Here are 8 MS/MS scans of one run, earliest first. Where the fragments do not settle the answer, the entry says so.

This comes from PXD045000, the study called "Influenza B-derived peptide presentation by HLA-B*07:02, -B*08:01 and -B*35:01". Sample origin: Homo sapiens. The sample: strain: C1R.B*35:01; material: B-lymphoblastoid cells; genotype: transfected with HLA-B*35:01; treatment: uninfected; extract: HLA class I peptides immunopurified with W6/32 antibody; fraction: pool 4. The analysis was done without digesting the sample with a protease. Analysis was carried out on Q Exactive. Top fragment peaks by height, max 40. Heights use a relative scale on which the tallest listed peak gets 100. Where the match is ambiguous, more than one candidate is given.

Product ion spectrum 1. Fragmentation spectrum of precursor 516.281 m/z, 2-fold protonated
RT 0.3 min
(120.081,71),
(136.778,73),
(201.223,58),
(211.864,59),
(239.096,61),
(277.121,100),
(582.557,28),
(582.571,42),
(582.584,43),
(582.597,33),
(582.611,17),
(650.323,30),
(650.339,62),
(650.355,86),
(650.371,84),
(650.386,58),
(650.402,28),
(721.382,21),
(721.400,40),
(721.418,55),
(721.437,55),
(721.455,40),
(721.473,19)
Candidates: not identified

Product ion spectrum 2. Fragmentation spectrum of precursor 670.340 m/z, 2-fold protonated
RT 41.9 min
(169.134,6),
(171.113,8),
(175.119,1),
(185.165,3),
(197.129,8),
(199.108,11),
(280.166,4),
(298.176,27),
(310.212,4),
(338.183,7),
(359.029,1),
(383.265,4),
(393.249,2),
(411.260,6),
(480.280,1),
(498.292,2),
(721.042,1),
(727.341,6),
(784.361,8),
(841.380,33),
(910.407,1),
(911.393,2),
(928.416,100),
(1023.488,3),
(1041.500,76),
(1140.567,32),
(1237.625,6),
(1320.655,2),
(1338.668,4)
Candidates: unidentified

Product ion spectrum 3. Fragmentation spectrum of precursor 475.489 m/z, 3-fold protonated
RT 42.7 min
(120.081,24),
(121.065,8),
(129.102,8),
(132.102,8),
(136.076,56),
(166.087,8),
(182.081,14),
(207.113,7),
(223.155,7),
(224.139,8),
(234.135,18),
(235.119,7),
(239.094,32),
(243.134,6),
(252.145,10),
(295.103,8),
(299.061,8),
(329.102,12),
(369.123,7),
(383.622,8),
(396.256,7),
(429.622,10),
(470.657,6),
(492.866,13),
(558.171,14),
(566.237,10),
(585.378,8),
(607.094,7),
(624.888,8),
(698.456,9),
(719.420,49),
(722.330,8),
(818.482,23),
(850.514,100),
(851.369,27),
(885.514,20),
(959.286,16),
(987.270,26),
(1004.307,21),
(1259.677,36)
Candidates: unassigned

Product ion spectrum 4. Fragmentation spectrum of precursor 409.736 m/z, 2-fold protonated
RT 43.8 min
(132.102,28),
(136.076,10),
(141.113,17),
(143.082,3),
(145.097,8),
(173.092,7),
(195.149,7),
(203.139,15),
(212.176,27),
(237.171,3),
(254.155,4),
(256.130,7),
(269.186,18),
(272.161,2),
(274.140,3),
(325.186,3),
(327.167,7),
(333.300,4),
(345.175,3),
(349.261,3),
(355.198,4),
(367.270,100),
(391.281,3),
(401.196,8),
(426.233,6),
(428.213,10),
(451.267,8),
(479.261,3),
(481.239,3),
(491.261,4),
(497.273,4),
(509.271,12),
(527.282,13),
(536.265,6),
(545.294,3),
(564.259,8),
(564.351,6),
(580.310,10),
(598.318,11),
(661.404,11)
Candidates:
1) TATATVAAL (98%)
Matched intensity: 28%
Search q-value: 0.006
Order taken from the database: T1-A2, T5-V6
Peaks accounted for: 132.102 -> y(1) +L, 203.139 -> y(2) +A, 173.092 -> b(2) +TA, 274.140 -> b(3) +T, 345.175 -> b(4) +A, 545.294 -> b(6) +TV, 256.130 -> b(3)-H2O, 327.167 -> b(4)-H2O, 428.213 -> b(5)-H2O, 527.282 -> b(6)-H2O, 598.318 -> b(7)-H2O, 145.097 -> a(2), 272.161 -> ATV internal

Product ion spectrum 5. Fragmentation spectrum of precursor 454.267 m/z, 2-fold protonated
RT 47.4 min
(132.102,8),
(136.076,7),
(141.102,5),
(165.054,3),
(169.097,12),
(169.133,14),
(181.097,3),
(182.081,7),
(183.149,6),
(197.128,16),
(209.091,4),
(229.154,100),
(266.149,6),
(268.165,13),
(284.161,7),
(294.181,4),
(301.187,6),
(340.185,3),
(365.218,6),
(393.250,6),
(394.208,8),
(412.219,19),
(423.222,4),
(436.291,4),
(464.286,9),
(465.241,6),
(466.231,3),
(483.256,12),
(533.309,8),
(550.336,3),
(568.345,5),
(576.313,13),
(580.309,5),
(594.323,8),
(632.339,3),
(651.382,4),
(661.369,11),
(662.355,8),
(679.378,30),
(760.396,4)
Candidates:
1) QPVSAPVPI (90%)
Matched intensity: 74%
Order taken from the database: Q1-S4
Peaks accounted for: 132.102 -> y(1) +I, 229.154 -> y(2) +P, 412.219 -> b(4), 483.256 -> b(5) +A, 580.309 -> b(6) +P, 679.378 -> b(7) +V, 209.091 -> b(2)-NH3, 394.208 -> b(4)-H2O, 465.241 -> b(5)-H2O, 466.231 -> b(5)-NH3, 661.369 -> b(7)-H2O, 662.355 -> b(7)-NH3, 651.382 -> a(7), 141.102 -> AP-CO internal, 169.097 -> AP internal, 169.133 -> PV-CO internal, 197.128 -> PV internal, 266.149 -> PVS-H2O internal, 268.165 -> APV internal, 284.161 -> PVS internal, 294.181 -> PVP internal, 365.218 -> APVP internal

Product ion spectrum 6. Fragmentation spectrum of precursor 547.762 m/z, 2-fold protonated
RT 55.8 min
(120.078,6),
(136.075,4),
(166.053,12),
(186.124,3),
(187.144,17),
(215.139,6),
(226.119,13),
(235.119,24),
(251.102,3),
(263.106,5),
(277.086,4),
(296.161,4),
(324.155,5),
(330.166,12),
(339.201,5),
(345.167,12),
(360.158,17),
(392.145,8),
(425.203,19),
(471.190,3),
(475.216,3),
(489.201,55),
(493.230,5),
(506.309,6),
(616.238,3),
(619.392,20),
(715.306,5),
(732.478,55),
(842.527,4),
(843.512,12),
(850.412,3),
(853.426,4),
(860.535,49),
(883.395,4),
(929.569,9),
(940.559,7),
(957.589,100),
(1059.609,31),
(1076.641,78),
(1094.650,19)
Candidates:
1) TLDYLPPEM[Oxidation] (98%)
Matched intensity: 23%
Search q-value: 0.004
Order taken from the database: T1-L2, P7-E8
Peaks accounted for: 166.053 -> y(1) +M[Oxidation], 392.145 -> y(3) +PE, 489.201 -> y(4) +P, 215.139 -> b(2) +TL, 330.166 -> b(3) +D, 493.230 -> b(4) +Y, 277.086 -> y(2)-H2O, 425.203 -> y(4)-CH4SO, 471.190 -> y(4)-H2O, 475.216 -> b(4)-H2O, 187.144 -> a(2), 136.075 -> Imm-Y
Likely co-fragmented peptide: HPQIIIRAF/2 at m/z 547.83, with 235.119 -> b(2), 506.309 -> y(4), 619.392 -> y(5), 732.478 -> y(6), 860.535 -> y(7), 929.569 -> b(8), 957.589 -> y(8)

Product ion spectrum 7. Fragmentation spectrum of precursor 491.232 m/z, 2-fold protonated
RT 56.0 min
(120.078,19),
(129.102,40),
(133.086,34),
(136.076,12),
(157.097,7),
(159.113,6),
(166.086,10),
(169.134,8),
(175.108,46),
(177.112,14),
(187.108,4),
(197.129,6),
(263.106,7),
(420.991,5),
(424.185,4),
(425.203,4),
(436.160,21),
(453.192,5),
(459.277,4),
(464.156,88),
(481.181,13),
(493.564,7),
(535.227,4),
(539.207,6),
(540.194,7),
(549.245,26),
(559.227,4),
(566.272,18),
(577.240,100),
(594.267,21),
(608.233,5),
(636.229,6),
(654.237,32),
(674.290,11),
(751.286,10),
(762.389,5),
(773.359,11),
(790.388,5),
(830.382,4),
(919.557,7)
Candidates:
1) DPNPDDPLV (65%)
Peaks accounted for: 424.185 -> b(4), 539.207 -> b(5) +D, 654.237 -> b(6) +D, 751.286 -> b(7) +P, 636.229 -> b(6)-H2O

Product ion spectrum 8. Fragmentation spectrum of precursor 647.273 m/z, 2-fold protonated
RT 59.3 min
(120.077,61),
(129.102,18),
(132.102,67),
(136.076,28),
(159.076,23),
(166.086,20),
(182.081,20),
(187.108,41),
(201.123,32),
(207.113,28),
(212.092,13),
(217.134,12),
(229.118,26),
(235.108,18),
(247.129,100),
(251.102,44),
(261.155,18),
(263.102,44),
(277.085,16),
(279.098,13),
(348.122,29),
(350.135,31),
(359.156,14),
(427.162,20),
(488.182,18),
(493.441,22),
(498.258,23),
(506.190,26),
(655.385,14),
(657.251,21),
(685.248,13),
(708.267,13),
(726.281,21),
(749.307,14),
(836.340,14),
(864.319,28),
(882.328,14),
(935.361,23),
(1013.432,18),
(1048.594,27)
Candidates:
1) SAAEM[Oxidation]YGSSFDL (99%)
Matched intensity: 42%
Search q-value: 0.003
Order taken from the database: S1-A2, A3-E4, Y6-G7, S8-F10
Peaks accounted for: 132.102 -> y(1) +L, 247.129 -> y(2) +D, 159.076 -> b(2) +SA, 359.156 -> b(4) +AE, 506.190 -> b(5) +M[Oxidation], 726.281 -> b(7) +YG, 229.118 -> y(2)-H2O, 488.182 -> b(5)-H2O, 708.267 -> b(7)-H2O, 749.307 -> b(8)-CH4SO, 836.340 -> b(9)-CH4SO, 882.328 -> b(9)-H2O, 348.122 -> AEM[Oxidation] internal, 350.135 -> SFD internal, 136.076 -> Imm-Y